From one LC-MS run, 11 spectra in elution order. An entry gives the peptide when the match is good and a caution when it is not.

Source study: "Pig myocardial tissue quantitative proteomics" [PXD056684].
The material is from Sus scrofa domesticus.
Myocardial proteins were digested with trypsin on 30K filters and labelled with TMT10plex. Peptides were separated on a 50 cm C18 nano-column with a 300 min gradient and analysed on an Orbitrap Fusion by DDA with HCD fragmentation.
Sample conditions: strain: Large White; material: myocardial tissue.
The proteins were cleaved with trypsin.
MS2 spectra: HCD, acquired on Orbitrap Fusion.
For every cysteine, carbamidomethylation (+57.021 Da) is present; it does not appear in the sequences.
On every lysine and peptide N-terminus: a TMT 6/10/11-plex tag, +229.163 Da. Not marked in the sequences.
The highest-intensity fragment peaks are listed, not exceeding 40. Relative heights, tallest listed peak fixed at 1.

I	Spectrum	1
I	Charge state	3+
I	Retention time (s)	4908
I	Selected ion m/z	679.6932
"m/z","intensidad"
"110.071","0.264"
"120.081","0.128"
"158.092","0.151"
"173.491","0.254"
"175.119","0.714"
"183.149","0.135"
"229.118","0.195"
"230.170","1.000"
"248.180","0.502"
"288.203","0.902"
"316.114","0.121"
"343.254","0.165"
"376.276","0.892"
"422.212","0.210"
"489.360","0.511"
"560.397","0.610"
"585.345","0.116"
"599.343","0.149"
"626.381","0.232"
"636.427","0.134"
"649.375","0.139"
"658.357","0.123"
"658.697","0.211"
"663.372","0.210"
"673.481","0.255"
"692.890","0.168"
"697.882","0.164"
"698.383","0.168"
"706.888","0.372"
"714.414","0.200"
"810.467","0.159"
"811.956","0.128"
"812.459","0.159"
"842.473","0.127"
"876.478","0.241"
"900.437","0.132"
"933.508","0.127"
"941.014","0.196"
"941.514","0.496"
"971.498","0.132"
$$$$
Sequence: GQQDNAGAATEEFIK
Match confidence: 90%
What each peak is: 120.081 (F immonium), 230.170 (intact tag), 376.276 (y1), 489.360 (y2), 636.427 (y3), 900.437 (b7)

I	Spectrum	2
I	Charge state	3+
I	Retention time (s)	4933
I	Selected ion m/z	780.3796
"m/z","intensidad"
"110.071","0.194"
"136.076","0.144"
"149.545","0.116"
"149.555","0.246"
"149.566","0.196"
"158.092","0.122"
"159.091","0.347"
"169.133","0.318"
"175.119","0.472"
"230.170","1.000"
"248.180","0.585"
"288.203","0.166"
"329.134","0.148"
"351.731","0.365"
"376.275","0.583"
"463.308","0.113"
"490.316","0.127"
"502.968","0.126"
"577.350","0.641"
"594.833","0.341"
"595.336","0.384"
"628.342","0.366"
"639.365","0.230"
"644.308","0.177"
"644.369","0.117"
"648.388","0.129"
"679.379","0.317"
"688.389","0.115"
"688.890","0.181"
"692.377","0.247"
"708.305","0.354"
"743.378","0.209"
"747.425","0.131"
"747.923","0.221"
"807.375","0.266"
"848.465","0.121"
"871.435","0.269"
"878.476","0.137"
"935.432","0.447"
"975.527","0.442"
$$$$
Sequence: DSM[+15.9949]EVQWNEPVSDGGSK
Match confidence: 99%
What each peak is: 159.091 (W immonium), 230.170 (intact tag), 376.275 (y1), 463.308 (y2), 577.350 (y4), 644.308 (b4-CH4SO), 692.377 (y5), 708.305 (b4), 743.378 (b5-CH4SO), 807.375 (b5), 871.435 (b6-CH4SO), 878.476 (y7), 935.432 (b6), 975.527 (y8)

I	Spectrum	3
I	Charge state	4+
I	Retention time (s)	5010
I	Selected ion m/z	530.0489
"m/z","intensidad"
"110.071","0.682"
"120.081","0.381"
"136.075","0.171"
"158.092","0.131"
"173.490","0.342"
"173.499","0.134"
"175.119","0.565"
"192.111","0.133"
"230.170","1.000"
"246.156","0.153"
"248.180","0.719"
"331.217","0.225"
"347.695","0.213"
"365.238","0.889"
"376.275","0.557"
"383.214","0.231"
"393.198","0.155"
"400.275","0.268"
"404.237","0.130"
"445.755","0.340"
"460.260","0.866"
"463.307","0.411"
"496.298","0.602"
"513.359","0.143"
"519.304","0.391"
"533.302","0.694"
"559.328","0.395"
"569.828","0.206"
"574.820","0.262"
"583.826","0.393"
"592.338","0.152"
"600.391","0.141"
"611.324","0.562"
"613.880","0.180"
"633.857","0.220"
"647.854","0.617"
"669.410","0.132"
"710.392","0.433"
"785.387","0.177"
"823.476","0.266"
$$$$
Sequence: GGHVNLTMLGAM[+15.9949]QVSK
Match confidence: 60%
Next best: GGHVNLTM[+15.9949]LGAMQVSK - 30%
Positional isomers that this scan does not fully resolve.
What each peak is (best match): 110.071 (H immonium), 230.170 (intact tag), 347.695 (b5++), 376.275 (y1), 404.237 (b6++), 445.755 (b7-H2O++), 463.307 (y2)

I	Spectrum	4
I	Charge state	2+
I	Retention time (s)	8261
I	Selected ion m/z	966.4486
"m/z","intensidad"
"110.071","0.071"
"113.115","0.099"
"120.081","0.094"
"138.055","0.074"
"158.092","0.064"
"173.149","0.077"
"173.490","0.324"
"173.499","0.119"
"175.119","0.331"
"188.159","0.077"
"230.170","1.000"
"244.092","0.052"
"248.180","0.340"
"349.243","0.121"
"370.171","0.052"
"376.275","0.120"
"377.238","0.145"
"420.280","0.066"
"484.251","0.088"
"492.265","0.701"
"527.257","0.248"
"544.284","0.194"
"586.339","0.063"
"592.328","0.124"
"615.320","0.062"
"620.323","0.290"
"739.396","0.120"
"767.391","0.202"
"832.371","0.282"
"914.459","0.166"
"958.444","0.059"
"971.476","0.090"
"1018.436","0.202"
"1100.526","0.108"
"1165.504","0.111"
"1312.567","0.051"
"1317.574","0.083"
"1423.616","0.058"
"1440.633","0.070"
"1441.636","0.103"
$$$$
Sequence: FDQFFGEGCAPGSQR
Match confidence: 99%
What each peak is: 120.081 (F immonium), 158.092 (y1-NH3), 175.119 (y1), 230.170 (intact tag), 244.092 (DQ internal), 349.243 (a1), 370.171 (PGSQ internal), 377.238 (b1), 492.265 (b2), 527.257 (y5-NH3), 544.284 (y5), 592.328 (a3), 615.320 (y6), 620.323 (b3), 739.396 (a4), 767.391 (b4), 832.371 (y8), 914.459 (b5), 971.476 (b6), 1018.436 (y10), 1100.526 (b7), 1165.504 (y11), 1312.567 (y12), 1317.574 (b9), 1423.616 (y13-NH3), 1440.633 (y13), 1441.636 (y13 isotope)

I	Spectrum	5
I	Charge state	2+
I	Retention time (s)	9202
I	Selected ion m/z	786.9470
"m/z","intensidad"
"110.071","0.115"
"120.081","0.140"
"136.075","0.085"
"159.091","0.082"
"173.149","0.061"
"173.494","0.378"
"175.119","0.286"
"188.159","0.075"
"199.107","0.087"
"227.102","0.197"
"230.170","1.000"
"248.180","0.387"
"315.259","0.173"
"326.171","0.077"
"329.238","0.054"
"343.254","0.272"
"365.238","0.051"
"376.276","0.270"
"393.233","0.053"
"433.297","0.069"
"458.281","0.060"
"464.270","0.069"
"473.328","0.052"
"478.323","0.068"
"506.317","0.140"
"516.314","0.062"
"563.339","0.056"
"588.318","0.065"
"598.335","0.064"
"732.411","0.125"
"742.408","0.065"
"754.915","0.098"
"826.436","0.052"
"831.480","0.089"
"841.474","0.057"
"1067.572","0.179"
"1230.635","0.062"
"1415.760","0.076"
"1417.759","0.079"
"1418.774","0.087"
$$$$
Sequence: LYPEVPEVLER
Match confidence: 99%
What each peak is: 136.075 (Y immonium), 175.119 (y1), 230.170 (intact tag), 315.259 (a1), 326.171 (PEV internal), 343.254 (b1), 478.323 (a2), 506.317 (b2), 516.314 (y4), 732.411 (b4), 742.408 (y6), 831.480 (b5), 841.474 (y7), 1067.572 (y9), 1230.635 (y10)

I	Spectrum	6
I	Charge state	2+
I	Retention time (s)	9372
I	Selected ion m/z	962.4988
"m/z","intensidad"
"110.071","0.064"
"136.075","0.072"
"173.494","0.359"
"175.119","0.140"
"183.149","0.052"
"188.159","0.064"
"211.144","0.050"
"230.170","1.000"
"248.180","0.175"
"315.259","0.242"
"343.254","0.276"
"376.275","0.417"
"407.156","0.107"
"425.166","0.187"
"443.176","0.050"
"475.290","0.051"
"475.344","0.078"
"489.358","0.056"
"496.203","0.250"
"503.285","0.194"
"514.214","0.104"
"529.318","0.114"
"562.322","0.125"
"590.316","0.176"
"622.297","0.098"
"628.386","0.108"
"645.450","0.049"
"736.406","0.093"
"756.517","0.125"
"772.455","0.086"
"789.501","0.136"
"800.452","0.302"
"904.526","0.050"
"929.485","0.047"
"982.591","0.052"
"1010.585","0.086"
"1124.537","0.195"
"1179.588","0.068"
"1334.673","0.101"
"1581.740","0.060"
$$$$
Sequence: ICSPLPLYEMQTSR
Match confidence: 99%
What each peak is: 136.075 (Y immonium), 175.119 (y1), 230.170 (intact tag), 315.259 (a1), 343.254 (b1), 475.290 (a2), 503.285 (b2), 562.322 (a3), 590.316 (b3), 622.297 (y5), 772.455 (a5), 800.452 (b5), 982.591 (a7), 1010.585 (b7), 1124.537 (y9), 1334.673 (y11), 1581.740 (y13)

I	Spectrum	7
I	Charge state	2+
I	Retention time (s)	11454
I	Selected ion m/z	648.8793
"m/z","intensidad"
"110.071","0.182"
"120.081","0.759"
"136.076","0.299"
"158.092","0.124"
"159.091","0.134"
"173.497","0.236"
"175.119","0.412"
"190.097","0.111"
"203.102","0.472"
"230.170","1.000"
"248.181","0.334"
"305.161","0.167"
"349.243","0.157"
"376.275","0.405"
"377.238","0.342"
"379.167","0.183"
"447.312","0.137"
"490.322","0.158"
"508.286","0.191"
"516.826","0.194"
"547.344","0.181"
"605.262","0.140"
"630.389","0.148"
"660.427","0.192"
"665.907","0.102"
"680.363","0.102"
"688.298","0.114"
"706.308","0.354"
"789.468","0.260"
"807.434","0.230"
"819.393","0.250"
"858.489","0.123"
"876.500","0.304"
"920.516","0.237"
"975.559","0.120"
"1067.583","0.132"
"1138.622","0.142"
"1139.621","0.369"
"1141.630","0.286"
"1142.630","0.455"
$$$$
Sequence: FIGLESVFR
Match confidence: 99%
What each peak is: 120.081 (F immonium), 158.092 (y1-NH3), 175.119 (y1), 230.170 (intact tag), 305.161 (y2-NH3), 349.243 (a1), 377.238 (b1), 490.322 (b2), 508.286 (y4), 547.344 (b3), 660.427 (b4), 789.468 (b5), 807.434 (y7), 858.489 (b6-H2O), 876.500 (b6), 920.516 (y8)

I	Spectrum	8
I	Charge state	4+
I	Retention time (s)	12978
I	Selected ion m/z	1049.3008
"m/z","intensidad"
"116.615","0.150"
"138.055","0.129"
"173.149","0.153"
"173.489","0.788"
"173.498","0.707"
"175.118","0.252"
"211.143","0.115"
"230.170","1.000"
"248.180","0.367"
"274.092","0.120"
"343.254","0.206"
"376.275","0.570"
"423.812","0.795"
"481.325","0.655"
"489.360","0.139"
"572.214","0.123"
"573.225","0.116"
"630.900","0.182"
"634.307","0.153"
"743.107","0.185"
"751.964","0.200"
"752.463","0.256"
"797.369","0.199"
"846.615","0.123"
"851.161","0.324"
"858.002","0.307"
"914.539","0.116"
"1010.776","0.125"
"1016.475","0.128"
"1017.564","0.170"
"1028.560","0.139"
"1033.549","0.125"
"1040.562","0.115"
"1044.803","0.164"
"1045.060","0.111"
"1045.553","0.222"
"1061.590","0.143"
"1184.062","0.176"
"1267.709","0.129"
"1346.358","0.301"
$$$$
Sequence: GMSEYSESTAEIEPVERLEIPDLELADDLKK
Match confidence: 90%
What each peak is: 211.143 (IP internal), 230.170 (intact tag), 376.275 (y1), 423.812 (y3++), 481.325 (y4++), 630.900 (y7++), 634.307 (b4), 751.964 (y9++), 752.463 (y9++ isotope), 797.369 (b5), 846.615 (y3), 851.161 (y18+++), 858.002 (y11++), 914.539 (y12++), 1044.803 (precursor-H2O++++), 1045.060 (precursor-H2O++++ isotope), 1184.062 (b19++)

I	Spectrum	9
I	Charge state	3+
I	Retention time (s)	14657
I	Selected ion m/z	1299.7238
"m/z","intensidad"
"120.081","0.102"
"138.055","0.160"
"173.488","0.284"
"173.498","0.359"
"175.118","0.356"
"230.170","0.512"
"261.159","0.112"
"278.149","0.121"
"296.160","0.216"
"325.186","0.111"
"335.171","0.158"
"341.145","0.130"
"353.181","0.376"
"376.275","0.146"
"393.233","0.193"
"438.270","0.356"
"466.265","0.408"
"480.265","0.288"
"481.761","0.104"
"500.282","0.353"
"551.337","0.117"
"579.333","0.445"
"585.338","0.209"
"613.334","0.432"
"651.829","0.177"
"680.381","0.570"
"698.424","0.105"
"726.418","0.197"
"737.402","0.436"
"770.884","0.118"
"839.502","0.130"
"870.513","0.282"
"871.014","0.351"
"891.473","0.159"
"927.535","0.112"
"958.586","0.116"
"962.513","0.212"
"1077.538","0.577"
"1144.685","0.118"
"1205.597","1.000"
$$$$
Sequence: YSVTGPGADQPPTGIFIINPISGQLSVTKPLDR
Match confidence: 90%
What each peak is: 120.081 (F immonium), 175.118 (y1), 230.170 (intact tag), 261.159 (IF internal), 278.149 (PPT-H2O internal), 296.160 (PPT internal), 325.186 (INP internal), 341.145 (DQP internal), 353.181 (PPTG internal), 393.233 (b1), 438.270 (IINP internal), 466.265 (PPTGI internal), 480.265 (b2), 500.282 (y4), 551.337 (a3), 579.333 (b3), 613.334 (PPTGIF internal), 680.381 (b4), 737.402 (b5), 870.513 (y14++), 871.014 (y14++ isotope), 891.473 (b7), 927.535 (y15++), 958.586 (y6), 962.513 (b8), 1077.538 (b9), 1144.685 (y8), 1205.597 (b10)

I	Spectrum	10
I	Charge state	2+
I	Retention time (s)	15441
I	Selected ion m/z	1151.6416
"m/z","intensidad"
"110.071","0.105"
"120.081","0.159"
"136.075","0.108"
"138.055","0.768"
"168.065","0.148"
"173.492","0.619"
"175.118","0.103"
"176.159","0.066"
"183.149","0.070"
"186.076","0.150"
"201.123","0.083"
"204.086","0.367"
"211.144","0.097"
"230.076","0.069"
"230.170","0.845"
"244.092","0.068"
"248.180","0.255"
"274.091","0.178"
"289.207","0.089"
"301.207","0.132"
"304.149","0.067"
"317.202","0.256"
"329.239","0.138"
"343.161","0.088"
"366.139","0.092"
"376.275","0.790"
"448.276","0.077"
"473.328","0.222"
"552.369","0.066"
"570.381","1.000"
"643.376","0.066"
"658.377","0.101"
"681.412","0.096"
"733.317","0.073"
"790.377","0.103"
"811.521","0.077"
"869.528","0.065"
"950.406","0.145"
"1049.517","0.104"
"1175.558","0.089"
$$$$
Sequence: SPPFFEDLTLDLQPPK
Match confidence: 90%
What each peak is: 120.081 (F immonium), 230.170 (intact tag), 289.207 (a1), 317.202 (b1), 376.275 (y1), 473.328 (y2), 552.369 (y3-H2O), 570.381 (y3), 658.377 (b4), 681.412 (y4-NH3), 733.317 (PPFFED internal), 811.521 (y5), 1049.517 (b7)

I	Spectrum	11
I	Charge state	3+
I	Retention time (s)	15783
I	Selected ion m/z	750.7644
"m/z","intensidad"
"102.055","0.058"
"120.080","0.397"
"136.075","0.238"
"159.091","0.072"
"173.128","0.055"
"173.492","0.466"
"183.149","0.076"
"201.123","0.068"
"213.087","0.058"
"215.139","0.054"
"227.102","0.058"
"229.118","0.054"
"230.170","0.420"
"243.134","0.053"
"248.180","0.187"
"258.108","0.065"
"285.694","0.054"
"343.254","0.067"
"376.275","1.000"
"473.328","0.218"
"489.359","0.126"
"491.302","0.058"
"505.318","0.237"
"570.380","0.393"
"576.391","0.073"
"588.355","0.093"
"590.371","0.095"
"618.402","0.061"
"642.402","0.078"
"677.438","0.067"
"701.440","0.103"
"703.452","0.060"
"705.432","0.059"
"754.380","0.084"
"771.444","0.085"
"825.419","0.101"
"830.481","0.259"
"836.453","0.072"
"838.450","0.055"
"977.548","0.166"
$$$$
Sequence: SASILEFYQELGLPPK
Match confidence: 90%
What each peak is: 102.055 (E immonium), 120.080 (F immonium), 136.075 (Y immonium), 173.128 (SI-CO internal), 201.123 (SI internal), 215.139 (LE-CO internal), 230.170 (intact tag), 243.134 (LE internal), 258.108 (QE internal), 285.694 (y3++), 376.275 (y1), 473.328 (y2), 570.380 (y3), 588.355 (b4), 701.440 (b5), 830.481 (b6), 977.548 (b7)